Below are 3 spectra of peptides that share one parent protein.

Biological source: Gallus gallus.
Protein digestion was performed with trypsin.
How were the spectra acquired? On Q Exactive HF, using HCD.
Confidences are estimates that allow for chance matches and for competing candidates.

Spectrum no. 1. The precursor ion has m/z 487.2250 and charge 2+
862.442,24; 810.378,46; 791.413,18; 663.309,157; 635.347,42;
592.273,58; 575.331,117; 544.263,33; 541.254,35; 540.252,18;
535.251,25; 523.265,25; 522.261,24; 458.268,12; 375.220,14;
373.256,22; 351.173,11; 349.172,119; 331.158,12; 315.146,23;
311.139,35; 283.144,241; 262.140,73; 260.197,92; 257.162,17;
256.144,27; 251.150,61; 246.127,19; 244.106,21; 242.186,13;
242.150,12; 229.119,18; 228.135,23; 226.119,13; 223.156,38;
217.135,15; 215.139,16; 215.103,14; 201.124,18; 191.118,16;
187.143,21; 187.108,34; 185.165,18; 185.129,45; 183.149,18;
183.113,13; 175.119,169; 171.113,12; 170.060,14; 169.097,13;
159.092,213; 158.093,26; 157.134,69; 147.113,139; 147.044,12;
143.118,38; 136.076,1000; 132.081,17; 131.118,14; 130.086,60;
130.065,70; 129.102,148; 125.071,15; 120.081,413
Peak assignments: 147.113 (y(1)+) | 262.140 (y(2)+) | 349.172 (y(3)+) | 535.251 (y(4)+) | 592.273 (y(5)+) | 663.309 (y(6)+) | 810.378 (y(7)+) | 311.139 (b(2)+) | 129.102 (y(1)-H2O+) | 130.086 (y(1)-NH3+) | 331.158 (y(3)-H2O+) | 283.144 (a(2)+) | 244.106 (internal GW) | 315.146 (internal AGW) | 120.081 (immonium F) | 136.076 (immonium Y) | 159.092 (immonium W)
Interpretation: YFAGWSDK [high]

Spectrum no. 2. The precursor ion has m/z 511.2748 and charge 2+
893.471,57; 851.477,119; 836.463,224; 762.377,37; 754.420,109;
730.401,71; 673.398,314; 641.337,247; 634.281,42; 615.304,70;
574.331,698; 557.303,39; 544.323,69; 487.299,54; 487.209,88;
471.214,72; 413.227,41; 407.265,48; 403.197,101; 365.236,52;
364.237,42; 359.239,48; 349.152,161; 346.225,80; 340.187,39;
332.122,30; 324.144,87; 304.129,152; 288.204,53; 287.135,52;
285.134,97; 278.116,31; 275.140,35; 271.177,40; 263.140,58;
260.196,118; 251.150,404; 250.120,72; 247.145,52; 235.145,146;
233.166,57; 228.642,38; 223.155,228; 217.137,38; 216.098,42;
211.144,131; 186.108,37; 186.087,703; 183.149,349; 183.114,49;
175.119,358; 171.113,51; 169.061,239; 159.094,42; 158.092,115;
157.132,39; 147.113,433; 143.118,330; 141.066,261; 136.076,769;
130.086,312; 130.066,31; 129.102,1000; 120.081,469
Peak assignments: 175.119 (y(1)+) | 288.204 (y(2)+) | 359.239 (y(3)+) | 487.299 (y(4)+) | 574.331 (y(5)+) | 673.398 (y(6)+) | 836.463 (y(7)+) | 186.087 (b(2)+) | 349.152 (b(3)+) | 271.177 (y(2)-NH3+) | 557.303 (y(5)-NH3+) | 169.061 (b(2)-NH3+) | 332.122 (b(3)-NH3+) | 158.092 (a(2)+) | 287.135 (internal SQA) | 136.076 (immonium Y)
Interpretation: ANYVSQALR [high]
Probably mixed in: KYWHFIK (2+), giving 147.113 (y(1)+) | 260.196 (y(2)+) | 407.265 (y(3)+) | 544.323 (y(4)+) | 615.304 (b(4)+) | 730.401 (y(5)+) | 762.377 (b(5)+) | 893.471 (y(6)+)

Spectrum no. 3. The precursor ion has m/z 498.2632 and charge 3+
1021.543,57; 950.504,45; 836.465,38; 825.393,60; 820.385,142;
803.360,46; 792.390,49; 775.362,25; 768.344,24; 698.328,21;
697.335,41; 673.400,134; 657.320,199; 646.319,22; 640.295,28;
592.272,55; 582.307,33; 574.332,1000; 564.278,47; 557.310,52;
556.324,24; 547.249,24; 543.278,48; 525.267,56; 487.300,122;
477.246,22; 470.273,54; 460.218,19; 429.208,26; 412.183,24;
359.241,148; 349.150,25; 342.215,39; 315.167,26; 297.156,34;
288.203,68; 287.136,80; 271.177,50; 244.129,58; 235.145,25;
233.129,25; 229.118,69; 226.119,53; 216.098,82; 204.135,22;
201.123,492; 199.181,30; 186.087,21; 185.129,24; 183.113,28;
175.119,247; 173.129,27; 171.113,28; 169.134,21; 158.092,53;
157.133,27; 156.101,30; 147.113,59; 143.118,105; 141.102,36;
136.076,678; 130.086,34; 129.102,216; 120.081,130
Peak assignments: 175.119 (y(1)+) | 288.203 (y(2)+) | 359.241 (y(3)+) | 487.300 (y(4)+) | 574.332 (y(5)+) | 673.400 (y(6)+) | 836.465 (y(7)+) | 950.504 (y(8)+) | 1021.543 (y(9)+) | 229.118 (b(2)+) | 543.278 (b(5)+) | 657.320 (b(6)+) | 820.385 (b(7)+) | 158.092 (y(1)-NH3+) | 271.177 (y(2)-NH3+) | 342.215 (y(3)-NH3+) | 470.273 (y(4)-NH3+) | 556.324 (y(5)-H2O+) | 557.310 (y(5)-NH3+) | 525.267 (b(5)-H2O+) | 640.295 (b(6)-NH3+) | 803.360 (b(7)-NH3+) | 201.123 (a(2)+) | 792.390 (a(7)+) | 157.133 (internal AL-CO) | 185.129 (internal AL) | 186.087 (internal AN) | 216.098 (internal SQ) | 244.129 (internal DK) | 287.136 (internal SQA) | 315.167 (internal DKA) | 349.150 (internal ANY) | 429.208 (internal DKAN) | 477.246 (internal KANY) | 136.076 (immonium Y)
Interpretation: DIDKANYVSQALR [high]

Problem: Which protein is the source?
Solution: aldehyde dehydrogenase (NAD(+)) (ALDH2, A0A8V1ABW8).

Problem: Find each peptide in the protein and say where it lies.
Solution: YFAGWSDK (216-223), DIDKANYVSQALR (520-532), ANYVSQALR (524-532).

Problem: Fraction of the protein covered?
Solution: The peptides include 21 of the 585 residues of the protein (4%).